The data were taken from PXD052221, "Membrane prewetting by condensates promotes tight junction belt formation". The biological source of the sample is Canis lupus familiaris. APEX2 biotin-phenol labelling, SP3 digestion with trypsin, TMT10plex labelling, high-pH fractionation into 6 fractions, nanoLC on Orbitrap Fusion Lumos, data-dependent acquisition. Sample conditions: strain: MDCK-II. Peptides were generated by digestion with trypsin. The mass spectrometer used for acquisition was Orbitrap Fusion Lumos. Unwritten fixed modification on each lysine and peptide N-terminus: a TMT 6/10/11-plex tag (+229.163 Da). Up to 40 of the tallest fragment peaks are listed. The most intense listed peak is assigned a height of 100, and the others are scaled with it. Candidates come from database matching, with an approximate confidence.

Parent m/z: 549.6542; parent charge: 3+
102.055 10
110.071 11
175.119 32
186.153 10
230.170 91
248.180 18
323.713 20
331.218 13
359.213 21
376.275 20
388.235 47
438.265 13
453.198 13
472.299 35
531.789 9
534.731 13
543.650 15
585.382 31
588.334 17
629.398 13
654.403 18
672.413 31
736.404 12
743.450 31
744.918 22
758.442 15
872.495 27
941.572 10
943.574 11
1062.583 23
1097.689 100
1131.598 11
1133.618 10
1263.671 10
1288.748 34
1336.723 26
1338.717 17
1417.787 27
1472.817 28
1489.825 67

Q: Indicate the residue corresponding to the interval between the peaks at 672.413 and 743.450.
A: The interval measures 71.037 and matches alanine (A), residue mass 71.037.

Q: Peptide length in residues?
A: Its length is 10 residues.

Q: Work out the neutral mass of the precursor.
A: Applying (m/z − 1.00728) × 3 yields 1645.941 Da.

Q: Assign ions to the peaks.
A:
- y1, 175.119
- y3 2+, 323.713
- y4 2+, 388.235
- y7, 1062.583
- y7 2+, 531.789
- y8 2+, 588.334
- y9, 1288.748
- b1, 359.213
- b2, 472.299
- b3, 585.382
- b4, 672.413
- b5, 743.450
- b6, 872.495
- y3-NH3, 629.398
- y4-NH3, 758.442
- b4-H2O, 654.403
- a1, 331.218
- p-H2O 3+, 543.650
- immonium E, 102.055
- whole tag, 230.170

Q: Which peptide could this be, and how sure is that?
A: ELLSAEENKR - 99%

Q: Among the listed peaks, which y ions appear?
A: y1, y3, y4, y7, y8 and y9.

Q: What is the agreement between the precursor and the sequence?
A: The calculated value is m/z 549.6541, and the resulting error is +0.2 ppm.

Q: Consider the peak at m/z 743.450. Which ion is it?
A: m/z 743.450 corresponds to b5, i.e. the first 5 residues (ELLSA), charge 1+.